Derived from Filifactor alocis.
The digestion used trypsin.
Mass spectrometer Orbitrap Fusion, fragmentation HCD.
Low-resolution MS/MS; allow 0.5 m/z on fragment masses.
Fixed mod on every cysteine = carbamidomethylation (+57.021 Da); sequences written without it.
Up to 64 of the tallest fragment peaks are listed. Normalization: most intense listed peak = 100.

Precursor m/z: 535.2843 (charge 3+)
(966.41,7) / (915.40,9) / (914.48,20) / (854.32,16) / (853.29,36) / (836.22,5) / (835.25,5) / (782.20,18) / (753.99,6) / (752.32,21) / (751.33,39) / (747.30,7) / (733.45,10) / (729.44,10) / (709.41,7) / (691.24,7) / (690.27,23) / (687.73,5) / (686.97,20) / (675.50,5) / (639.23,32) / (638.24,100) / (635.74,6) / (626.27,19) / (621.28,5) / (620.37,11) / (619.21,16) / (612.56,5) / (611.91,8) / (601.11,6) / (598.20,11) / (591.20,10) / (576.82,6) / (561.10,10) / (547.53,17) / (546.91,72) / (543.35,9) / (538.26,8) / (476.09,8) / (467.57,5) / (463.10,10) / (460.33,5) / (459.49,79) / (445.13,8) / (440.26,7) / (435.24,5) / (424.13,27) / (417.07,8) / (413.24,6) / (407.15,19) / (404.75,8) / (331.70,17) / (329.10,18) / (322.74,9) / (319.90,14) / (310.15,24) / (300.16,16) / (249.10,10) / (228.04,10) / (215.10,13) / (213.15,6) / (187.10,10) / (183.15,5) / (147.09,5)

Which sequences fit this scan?
- VKPDSYYITLNYK | confident

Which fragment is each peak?
638.24: y5 | 751.33: y6 | 853.29: b7 | 639.23: y5 M+1 | 424.13: y3 | 310.15: y2 | 690.27: b6 | 752.32: y6 M+1 | 914.48: y7 | 407.15: y3-NH3 | 854.32: b7 M+1 | 729.44: b12++ | 591.20: b10++ | 228.04: b2 | 915.40: y7 M+1 | 691.24: b6 M+1 | 440.26: b4 | 966.41: b8 | 147.09: y1